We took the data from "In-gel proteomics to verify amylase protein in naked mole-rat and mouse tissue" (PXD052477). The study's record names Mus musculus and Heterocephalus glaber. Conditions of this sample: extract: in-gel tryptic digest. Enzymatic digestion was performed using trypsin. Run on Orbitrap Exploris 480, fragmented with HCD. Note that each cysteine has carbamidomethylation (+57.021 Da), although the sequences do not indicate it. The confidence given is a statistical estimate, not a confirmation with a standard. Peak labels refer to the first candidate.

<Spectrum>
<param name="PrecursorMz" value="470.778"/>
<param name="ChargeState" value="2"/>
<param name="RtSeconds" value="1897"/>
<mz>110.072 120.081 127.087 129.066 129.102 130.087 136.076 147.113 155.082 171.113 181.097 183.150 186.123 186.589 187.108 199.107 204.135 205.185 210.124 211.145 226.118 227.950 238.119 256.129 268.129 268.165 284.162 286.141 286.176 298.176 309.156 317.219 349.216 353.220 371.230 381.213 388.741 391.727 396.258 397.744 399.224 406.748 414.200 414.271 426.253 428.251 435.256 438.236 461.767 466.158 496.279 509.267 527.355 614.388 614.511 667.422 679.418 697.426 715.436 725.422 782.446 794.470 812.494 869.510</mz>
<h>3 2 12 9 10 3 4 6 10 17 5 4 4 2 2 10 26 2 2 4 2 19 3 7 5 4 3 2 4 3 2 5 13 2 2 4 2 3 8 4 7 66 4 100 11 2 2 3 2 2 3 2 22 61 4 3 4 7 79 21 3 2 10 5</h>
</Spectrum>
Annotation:
ion	m/z
y(1)	147.113
y(2)	204.135
y(3)	317.219
y(4)	414.271
y(5)	527.355
y(6)	614.388
y(7)	715.436
y(8)	812.494
y(8)²⁺	406.748
y(9)	869.510
y(9)²⁺	435.256
b(2)	129.066
b(3)	226.118
b(5)	414.200
y(1)-H2O	129.102
y(1)-NH3	130.087
y(2)-H2O	186.123
y(2)-NH3	187.108
y(4)-H2O	396.258
y(7)-H2O	697.426
y(7)-H2O²⁺	349.216
y(8)-H2O	794.470
y(8)-H2O²⁺	397.744
y(9)-H2O²⁺	426.253
b(4)-H2O	309.156
b(6)-H2O	509.267
int. GP-CO	127.087
int. GP	155.082
int. LG	171.113
int. PT-H2O	181.097
int. LP-CO	183.150
int. PT	199.107
int. LP	211.145
int. GPT-H2O	238.119
int. GPT	256.129
int. PTS-H2O	268.129
int. PLG	268.165
int. PTS	286.141
int. SLP	298.176
int. PTSL	399.224
int. PTSLP	496.279
Call: AGPTSLPLGK
Probability: 99%
Mods: none
Calculated monoisotopic mass: 939.5389 Da
Matched intensity: 85%
Bond coverage: 9 of 9
Stretches of unproven order: none